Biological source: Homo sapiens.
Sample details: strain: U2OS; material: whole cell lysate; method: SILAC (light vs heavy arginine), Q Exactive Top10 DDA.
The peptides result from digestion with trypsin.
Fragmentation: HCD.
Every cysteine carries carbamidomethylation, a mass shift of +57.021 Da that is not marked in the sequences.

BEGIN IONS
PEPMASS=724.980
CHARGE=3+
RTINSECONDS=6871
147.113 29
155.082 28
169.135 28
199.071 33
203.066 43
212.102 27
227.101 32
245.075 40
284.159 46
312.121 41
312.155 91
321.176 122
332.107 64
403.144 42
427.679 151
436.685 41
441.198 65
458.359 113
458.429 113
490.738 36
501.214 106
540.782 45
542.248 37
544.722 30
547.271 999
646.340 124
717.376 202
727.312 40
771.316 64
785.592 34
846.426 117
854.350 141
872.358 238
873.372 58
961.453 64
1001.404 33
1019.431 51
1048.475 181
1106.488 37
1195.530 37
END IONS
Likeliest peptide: [Acetyl]-M[Oxidation]DIETNDTFSDEAVPESSK
Confidence: probable, 90%
Chemical formula: C89H137N21O40S
Monoisotopic mass: 2171.9052 Da
Bonds covered: 8 of 18
Protein match: Nibrin (NBN, O60934)
Taxon: Homo sapiens
Order taken from the database: M1-F9, P15-E16
Explained peaks: y5 = 547.271, y7 = 717.376, y10 = 1048.475, y6 = 646.340, y3 = 321.176, y8 = 846.426, int SDE = 332.107, y9 = 961.453, int SD = 203.066, int SDEA = 403.144, int DE = 245.075, int PE = 227.101, y1 = 147.113